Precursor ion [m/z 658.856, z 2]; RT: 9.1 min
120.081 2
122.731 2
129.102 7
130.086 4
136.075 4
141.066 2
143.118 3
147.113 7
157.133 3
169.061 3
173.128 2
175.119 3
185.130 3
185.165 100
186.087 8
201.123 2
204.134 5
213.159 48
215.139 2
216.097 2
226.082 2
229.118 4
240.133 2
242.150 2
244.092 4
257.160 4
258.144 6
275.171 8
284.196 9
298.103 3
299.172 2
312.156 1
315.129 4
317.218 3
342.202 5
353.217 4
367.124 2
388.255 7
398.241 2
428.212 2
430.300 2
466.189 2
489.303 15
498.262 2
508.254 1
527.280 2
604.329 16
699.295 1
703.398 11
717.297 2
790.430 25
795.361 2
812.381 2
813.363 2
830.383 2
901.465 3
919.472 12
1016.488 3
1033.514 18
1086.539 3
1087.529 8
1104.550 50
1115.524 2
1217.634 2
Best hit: VIANESVDTLQK - very strong, 99%
Mods: none; Formula: C56H97N15O21; Bond coverage: 11 of 11; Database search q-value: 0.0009; From protein: Large ribosomal subunit protein uL4 (rpl4, Q54Z69); Specificity: one end was not made by the enzyme
Assigned peaks:
mz,ion
147.113,y1
275.171,y2
388.255,y3
489.303,y4
604.329,y5
703.398,y6
790.430,y7
919.472,y8
1033.514,y9
1104.550,y10
1217.634,y11
213.159,b2
284.196,b3
398.241,b4
527.280,b5
129.102,y1-H2O
130.086,y1-NH3
257.160,y2-H2O
258.144,y2-NH3
901.465,y8-H2O
1016.488,y9-NH3
508.254,y9-H2O++
1086.539,y10-H2O
1087.529,y10-NH3
185.165,a2
186.087,AN internal
215.139,TL internal
216.097,NE-CO internal
226.082,NE-H2O internal
242.150,LQ internal
244.092,NE internal
299.172,IAN internal
315.129,ANE internal
428.212,IANE internal

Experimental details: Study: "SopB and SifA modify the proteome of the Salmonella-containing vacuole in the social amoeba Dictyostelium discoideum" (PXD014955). The study covers Dictyostelium discoideum and Salmonella enterica subsp. enterica serovar Typhimurium str. 14028S. Recorded for this sample: fraction: gel slice 6. Enzymatic digestion was performed using trypsin. MS2 spectra: HCD, acquired on Q Exactive.